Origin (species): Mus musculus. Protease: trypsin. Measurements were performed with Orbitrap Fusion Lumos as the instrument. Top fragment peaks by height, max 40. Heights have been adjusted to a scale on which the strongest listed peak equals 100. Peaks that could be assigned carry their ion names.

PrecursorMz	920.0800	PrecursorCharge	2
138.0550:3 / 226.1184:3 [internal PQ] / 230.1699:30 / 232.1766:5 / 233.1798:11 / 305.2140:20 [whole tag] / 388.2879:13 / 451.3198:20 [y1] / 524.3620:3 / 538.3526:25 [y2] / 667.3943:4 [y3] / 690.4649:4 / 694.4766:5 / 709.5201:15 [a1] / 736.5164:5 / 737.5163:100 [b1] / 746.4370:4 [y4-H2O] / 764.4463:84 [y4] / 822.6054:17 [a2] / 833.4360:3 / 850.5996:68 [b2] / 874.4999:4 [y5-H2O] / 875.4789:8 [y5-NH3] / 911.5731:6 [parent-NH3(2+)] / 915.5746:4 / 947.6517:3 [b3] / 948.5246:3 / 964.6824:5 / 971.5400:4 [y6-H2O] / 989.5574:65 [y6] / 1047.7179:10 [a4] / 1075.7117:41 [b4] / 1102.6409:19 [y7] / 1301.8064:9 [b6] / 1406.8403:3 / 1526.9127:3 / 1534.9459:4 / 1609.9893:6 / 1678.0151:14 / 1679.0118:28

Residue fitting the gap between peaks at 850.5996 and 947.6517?
That is a gap of 97.0521, so it matches proline (P) (residue mass 97.0528).

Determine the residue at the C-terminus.
Lysine, symbol K.

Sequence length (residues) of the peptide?
It contains 8 residues.

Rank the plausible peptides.
[TMTpro]-K[TMTpro]LPQPESK[TMTpro] [99%]